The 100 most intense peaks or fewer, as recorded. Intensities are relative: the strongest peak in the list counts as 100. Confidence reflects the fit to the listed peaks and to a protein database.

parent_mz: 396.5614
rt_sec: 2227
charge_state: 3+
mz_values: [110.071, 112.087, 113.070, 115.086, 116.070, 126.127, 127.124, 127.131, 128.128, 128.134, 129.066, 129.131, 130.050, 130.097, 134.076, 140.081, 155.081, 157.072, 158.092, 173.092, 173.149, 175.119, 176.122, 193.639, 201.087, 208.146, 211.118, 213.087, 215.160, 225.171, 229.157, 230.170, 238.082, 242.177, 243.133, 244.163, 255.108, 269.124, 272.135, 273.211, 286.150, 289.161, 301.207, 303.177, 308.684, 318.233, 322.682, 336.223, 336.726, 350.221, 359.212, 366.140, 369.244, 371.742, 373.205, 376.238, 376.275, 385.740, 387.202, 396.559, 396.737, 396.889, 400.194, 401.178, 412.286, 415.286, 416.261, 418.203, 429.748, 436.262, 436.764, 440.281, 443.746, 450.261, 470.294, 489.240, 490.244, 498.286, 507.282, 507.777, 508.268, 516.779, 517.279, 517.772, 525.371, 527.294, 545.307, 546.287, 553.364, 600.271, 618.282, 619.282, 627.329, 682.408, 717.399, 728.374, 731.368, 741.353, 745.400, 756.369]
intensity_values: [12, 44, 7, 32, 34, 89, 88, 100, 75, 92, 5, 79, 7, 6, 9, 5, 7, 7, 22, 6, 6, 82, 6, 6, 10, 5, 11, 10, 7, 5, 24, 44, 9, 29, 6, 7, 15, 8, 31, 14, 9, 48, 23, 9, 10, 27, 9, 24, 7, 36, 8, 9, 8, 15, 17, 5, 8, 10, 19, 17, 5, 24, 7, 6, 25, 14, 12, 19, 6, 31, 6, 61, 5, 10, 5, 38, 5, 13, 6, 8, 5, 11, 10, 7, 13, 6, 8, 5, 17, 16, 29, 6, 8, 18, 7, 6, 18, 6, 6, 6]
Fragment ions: 175.119 is y1, 289.161 is y2, 418.203 is y3, 489.240 is y4, 618.282 is y5, 731.368 is y6, 301.207 is b1, 229.157 is b2++, 350.221 is b4++, 385.740 is b5++, 450.261 is b6++, 507.282 is b7++, 158.092 is y1-NH3, 272.135 is y2-NH3, 400.194 is y3-H2O, 401.178 is y3-NH3, 600.271 is y5-H2O, 440.281 is b2-NH3, 553.364 is b3-NH3, 682.408 is b4-NH3, 273.211 is a1, 396.559 is precursor+++, 173.092 is int EA-CO, 201.087 is int EA, 243.133 is int IE, 112.087 is imm(R-NH3), 230.170 is tag ion, 126.127 is reporter ion, 127.124 is reporter ion, 127.131 is reporter ion, 128.128 is reporter ion, 128.134 is reporter ion, 129.131 is reporter ion, 176.122 is y1 iso1, 490.244 is y4 iso1, 619.282 is y5 iso1
Possible identities: {"(+229.16)-ARIEAENR": "99%"}
Error: +0.2 ppm | Bonds covered: 7 of 7 | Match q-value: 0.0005 | Source protein: Plectin (PLEC, Q15149) | Species: Homo sapiens | Neutral mass: 1186.662 Da | Residues whose order the peaks leave open: none

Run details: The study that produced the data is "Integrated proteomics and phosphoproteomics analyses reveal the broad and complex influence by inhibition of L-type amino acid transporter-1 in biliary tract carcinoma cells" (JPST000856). Species: Homo sapiens. Sample conditions: strain: HuCCT1; material: biliary tract cancer cells; extract: whole proteome. The protease used was trypsin. MS/MS acquired on Q Exactive.